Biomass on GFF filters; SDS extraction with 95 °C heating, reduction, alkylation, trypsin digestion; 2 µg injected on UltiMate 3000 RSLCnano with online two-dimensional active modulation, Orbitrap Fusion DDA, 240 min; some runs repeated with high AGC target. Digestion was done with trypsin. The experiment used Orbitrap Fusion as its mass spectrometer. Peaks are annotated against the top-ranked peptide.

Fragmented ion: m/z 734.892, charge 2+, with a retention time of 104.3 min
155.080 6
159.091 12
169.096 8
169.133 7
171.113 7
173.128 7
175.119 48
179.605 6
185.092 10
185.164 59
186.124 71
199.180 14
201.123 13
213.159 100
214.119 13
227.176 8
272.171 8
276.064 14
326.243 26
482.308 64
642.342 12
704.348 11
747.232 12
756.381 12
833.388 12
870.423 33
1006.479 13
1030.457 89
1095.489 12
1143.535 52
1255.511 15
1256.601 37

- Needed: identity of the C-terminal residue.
  Arginine, i.e. R.

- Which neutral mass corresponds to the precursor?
  The expression (m/z − 1.00728) × 2 evaluates to 1467.769 Da.

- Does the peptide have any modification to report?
  Yes, carbamidomethylation on C5 and carbamidomethylation on C8.

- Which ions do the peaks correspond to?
  175.12 → y1
185.16 → a2
199.18 → internal II-CO
213.16 → b2
227.18 → internal II
326.24 → b3
482.31 → y4
642.34 → y5
756.38 → y6
870.42 → y7
1030.46 → y8
1143.54 → y9

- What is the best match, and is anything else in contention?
  * LVIIC[Carbamidomethyl]NNC[Carbamidomethyl]PPLR (prob. 99%)